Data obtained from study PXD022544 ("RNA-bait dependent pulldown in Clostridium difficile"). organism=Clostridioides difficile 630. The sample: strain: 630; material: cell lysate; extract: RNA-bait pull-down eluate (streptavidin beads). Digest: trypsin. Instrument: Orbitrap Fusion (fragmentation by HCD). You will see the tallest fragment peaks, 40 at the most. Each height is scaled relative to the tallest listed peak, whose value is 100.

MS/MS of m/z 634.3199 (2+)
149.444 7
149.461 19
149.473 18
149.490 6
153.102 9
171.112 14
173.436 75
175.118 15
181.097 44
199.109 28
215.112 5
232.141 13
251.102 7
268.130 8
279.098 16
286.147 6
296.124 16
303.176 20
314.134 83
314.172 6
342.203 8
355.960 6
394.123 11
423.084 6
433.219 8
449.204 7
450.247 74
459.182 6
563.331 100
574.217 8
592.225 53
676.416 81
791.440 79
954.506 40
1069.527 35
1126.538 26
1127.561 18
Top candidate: [+42.0106]-VGDYDIIFAGR
Confidence: probable
Modifications: acetylation on the N-terminus
Elemental formula: C58H86N14O18
Matched intensity: 81%
Cleavages seen: 10 of 10
Precursor neutral mass: 1266.625 Da
Residues whose order the peaks leave open: none
Peak assignments: 563.33 = y5, 314.13 = b3, 676.42 = y6, 791.44 = y7, 450.25 = y4, 592.23 = b5, 181.10 = b2-H2O, 954.51 = y8, 1069.53 = y9, 199.11 = b2, 1126.54 = y10, 303.18 = y3, 279.10 = internal DY, 296.12 = b3-H2O, 175.12 = y1, 171.11 = a2, 232.14 = y2, 394.12 = internal DYD, 574.22 = b5-H2O, 433.22 = y4-NH3, 342.20 = internal DII, 251.10 = internal DY-CO, 286.15 = y3-NH3, 459.18 = b4-H2O, 215.11 = y2-NH3